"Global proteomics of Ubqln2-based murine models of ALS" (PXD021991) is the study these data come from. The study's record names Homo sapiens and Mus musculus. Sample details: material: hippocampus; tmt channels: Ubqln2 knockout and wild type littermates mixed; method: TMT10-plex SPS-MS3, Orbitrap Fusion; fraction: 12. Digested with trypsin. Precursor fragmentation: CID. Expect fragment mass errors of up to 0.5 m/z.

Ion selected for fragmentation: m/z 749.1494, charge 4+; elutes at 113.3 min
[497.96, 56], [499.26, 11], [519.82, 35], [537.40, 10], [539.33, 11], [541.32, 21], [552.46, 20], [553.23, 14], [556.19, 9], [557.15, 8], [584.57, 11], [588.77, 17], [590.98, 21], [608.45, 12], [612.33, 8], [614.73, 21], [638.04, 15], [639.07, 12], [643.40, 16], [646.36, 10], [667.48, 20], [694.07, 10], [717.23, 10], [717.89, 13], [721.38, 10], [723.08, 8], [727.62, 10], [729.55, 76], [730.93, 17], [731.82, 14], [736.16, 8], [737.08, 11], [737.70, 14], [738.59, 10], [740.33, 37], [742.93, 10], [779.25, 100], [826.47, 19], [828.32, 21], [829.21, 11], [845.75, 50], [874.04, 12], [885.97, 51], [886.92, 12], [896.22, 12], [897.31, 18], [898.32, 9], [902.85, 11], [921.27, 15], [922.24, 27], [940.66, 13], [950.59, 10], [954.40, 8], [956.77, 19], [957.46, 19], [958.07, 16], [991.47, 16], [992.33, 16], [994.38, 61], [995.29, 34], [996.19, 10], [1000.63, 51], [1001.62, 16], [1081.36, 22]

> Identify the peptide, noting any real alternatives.
[+229.1629]-MK[+229.1629]PPAAC[+57.0215]AGDVVDAASPASTVNHLR
Reliability: very strong
Not ruled out: n/a

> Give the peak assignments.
[(779.25, "b11 2+"), (729.55, "b10 2+"), (994.38, "y9"), (497.96, "y9 2+"), (1000.63, "b16 2+"), (885.97, "b13 2+"), (995.29, "y9 iso1"), (1081.36, "y10"), (828.32, "b12 2+"), (826.47, "y16 2+ or y7"), (956.77, "b15 2+"), (897.31, "y8"), (643.40, "b8 2+"), (921.27, "b14 2+"), (539.33, "y4"), (898.32, "y8 iso1"), (612.33, "y12 2+")]

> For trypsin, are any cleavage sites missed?
No missed sites.

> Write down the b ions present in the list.
b8, b10, b11, b12, b13, b14, b15 and b16.

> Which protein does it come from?
Thimet oligopeptidase (Thop1, Q8C1A5, Mus musculus), residues 1 to 25.

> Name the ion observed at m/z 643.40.
That's b8 2+ at m/z 643.40, in other words the first 8 residues (MKPPAACA), charge 2+.